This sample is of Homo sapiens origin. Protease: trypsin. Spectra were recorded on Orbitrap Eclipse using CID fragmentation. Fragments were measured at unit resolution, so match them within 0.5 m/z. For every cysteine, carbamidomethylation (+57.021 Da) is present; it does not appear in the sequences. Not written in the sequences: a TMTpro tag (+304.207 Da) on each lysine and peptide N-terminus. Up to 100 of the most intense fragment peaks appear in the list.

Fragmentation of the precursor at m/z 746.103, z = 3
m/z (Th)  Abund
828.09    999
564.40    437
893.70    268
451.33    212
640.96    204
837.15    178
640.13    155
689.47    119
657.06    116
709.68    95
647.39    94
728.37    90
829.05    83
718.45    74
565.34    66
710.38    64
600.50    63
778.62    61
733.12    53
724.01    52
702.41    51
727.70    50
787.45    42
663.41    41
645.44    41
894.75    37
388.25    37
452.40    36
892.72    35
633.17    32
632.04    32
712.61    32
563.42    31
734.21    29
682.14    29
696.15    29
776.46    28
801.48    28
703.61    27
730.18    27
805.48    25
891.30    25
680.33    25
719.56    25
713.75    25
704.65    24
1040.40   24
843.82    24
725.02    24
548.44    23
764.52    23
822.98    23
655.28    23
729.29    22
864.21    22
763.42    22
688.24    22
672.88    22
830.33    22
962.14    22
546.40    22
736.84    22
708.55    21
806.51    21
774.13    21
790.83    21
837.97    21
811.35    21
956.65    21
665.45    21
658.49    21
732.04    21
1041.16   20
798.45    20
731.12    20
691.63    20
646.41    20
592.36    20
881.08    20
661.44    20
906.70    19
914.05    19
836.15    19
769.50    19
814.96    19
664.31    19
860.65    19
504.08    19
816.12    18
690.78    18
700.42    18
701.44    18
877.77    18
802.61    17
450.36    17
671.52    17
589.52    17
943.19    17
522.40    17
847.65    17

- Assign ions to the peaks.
  451.33  y1 +K
564.40  y2 +L
764.52  y4 +TV
640.96  y8++
680.33  b3 +LYV
956.65  b5 +YI
657.06  b8++ +NEL
837.15  b11++ +CTV
893.70  b12++ +L
828.09  b11-H2O++
728.37  b9-H2O++ or b9-NH3++
452.40  y1 M+1
565.34  y2 M+1

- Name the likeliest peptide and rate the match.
  LYVYINELCTVLK [very high]

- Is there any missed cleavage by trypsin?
  None.

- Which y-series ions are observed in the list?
  y1, y2, y4 and y8.